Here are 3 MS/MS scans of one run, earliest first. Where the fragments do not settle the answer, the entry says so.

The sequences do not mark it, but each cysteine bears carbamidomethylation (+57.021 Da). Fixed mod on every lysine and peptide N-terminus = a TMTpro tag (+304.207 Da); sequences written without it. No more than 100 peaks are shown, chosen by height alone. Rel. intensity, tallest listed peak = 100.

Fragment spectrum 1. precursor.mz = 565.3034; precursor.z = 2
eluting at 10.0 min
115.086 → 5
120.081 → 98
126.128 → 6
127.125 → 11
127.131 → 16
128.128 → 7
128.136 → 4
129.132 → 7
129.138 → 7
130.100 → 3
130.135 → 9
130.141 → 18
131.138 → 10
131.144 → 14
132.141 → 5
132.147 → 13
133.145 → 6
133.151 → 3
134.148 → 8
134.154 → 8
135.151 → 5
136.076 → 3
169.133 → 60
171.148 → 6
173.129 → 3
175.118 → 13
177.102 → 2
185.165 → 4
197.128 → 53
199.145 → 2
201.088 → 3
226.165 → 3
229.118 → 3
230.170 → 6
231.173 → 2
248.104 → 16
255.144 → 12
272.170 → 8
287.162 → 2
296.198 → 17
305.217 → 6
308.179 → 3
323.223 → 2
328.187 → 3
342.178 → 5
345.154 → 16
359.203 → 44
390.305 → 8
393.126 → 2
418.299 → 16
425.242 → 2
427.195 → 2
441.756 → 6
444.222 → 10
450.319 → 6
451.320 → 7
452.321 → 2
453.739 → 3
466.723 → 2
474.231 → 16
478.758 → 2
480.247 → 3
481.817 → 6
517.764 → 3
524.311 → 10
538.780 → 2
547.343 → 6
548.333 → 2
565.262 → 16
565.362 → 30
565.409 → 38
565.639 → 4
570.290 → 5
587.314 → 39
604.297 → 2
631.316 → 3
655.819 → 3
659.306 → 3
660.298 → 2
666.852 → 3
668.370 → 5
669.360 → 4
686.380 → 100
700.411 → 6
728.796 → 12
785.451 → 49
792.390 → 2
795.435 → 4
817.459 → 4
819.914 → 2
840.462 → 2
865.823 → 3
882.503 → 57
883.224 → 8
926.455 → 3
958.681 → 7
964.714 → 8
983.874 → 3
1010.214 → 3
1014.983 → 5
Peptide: none found
Observed mass: 1128.592 Da

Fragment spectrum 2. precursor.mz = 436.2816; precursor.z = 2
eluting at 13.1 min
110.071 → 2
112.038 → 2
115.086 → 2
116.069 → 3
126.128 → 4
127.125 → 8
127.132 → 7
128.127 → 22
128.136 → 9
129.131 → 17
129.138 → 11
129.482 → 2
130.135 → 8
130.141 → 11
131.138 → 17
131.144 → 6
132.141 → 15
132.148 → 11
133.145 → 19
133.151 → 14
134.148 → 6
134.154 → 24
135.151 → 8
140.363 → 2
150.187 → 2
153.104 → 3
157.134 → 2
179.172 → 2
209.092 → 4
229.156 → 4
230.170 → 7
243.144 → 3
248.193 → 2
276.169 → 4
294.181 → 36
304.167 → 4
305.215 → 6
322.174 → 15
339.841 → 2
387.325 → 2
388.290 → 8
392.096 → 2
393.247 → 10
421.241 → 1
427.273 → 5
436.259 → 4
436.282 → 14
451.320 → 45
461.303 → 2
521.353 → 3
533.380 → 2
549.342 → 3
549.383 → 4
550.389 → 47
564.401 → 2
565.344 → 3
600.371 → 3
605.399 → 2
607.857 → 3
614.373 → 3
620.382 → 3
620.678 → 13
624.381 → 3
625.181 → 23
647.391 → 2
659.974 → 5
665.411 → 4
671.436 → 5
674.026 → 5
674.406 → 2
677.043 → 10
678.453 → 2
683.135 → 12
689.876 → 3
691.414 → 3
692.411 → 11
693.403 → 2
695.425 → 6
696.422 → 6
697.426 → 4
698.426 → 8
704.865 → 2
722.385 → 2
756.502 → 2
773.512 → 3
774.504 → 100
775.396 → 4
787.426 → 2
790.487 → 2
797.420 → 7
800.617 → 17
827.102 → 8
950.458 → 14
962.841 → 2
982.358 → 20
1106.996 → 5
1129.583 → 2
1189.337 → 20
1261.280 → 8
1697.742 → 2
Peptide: no peptide assigned
Observed mass: 870.549 Da

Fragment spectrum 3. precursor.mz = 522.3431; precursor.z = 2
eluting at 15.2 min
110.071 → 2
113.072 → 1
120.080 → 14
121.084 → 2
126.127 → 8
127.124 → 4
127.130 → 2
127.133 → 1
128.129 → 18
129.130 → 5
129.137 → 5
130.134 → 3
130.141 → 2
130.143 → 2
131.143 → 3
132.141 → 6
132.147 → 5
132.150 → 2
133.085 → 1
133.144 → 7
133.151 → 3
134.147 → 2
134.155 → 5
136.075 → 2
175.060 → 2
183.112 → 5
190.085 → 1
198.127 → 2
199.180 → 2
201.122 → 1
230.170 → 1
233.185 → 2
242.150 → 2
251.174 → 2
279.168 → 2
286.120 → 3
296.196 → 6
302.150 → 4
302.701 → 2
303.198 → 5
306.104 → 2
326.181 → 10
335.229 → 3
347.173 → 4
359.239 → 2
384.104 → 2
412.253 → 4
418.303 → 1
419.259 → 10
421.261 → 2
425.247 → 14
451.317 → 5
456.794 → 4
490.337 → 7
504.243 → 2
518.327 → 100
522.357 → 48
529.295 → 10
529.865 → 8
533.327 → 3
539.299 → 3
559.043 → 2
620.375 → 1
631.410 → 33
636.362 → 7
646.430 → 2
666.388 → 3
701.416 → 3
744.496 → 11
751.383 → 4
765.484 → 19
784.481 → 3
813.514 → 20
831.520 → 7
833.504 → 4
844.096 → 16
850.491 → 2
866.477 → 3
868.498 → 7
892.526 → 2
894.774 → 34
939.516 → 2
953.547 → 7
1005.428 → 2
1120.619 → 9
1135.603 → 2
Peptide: unidentified
Observed mass: 1042.672 Da

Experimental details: The sample under study is from Homo sapiens. The peptides result from digestion with trypsin. Fragmentation: HCD; instrument: Orbitrap Astral.